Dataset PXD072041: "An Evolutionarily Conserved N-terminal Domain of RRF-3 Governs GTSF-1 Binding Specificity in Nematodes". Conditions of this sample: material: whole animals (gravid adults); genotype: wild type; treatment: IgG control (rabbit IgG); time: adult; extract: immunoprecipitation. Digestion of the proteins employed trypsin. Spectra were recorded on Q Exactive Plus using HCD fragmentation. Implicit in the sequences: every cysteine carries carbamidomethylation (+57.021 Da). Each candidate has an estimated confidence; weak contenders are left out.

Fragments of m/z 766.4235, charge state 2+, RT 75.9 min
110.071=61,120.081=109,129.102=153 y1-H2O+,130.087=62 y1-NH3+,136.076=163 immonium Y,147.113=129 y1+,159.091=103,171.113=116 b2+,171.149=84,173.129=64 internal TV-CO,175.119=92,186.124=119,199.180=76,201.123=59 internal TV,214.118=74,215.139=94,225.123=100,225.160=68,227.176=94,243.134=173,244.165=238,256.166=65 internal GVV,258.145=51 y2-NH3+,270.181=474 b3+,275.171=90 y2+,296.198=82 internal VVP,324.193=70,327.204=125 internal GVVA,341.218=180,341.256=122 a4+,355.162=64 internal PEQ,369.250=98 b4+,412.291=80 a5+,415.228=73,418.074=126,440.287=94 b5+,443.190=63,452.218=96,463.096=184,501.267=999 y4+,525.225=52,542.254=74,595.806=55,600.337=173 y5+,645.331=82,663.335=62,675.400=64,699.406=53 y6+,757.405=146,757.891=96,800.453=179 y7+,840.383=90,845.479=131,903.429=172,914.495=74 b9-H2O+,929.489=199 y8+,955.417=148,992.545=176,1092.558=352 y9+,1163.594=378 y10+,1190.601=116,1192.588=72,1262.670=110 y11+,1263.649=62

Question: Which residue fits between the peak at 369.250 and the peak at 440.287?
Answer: With a residue mass of 71.037, alanine (A) matches the gap of 71.037.

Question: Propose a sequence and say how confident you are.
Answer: LGVVAYETVVPEQK (very strong)